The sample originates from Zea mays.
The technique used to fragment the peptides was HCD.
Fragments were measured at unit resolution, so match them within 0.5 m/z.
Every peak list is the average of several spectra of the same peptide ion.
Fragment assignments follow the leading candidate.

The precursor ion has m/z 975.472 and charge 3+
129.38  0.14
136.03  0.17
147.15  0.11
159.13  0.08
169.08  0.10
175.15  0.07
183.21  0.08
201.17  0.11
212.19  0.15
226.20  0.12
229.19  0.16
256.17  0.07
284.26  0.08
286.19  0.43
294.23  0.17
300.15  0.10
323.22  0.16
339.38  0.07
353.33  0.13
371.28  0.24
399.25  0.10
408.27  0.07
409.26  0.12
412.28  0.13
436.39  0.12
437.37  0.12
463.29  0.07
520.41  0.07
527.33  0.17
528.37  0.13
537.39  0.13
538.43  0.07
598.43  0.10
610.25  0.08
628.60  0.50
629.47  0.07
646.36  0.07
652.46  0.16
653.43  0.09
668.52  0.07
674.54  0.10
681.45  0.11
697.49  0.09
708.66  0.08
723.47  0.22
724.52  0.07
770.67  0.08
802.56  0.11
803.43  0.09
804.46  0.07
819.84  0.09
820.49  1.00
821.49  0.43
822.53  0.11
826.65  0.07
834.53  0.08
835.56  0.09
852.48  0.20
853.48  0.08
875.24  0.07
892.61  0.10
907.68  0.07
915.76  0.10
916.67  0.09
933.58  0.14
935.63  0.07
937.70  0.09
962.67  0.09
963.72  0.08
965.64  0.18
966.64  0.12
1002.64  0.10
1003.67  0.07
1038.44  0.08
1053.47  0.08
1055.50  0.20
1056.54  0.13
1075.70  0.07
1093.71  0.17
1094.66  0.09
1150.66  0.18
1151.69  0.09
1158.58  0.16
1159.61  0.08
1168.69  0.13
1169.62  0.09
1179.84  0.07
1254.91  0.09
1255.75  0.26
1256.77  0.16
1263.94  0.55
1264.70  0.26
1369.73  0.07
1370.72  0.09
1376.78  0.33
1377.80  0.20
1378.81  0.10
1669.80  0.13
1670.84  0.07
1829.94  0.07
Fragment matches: immonium Y (136.03), y_1 (147.15), immonium W (159.13), y_2 (294.23), y_3 (409.26), b_4-H2O (463.29), y_4-NH3 (520.41), y_4 (537.39), b_5 (610.25), y_10++ (628.60), b_6 (681.45), y_5 (723.47), y_5 iso1 (724.52), y_6 (820.49), y_6 iso1 (821.49), b_16-H2O++ (826.65), b_16++ (835.56), b_8 (892.61), y_7 (933.58), y_17++ (935.63), b_9-NH3 (1038.44), b_9 (1055.50), b_9 iso1 (1056.54), b_10-H2O (1150.66), b_10-H2O iso1 (1151.69), b_10 (1168.69), b_10 iso1 (1169.62), y_10 (1255.75), y_10 iso1 (1256.77), b_16 (1669.80), b_16 iso1 (1670.84)
Ranked matches: {"FPHVEAPNYINSGEGGPPQIPWQDFK": "99%"}
Modifications: none
Monoisotopic mass: 2923.3929 Da
Explained intensity: 39%
Backbone bonds with an ion: 13 of 25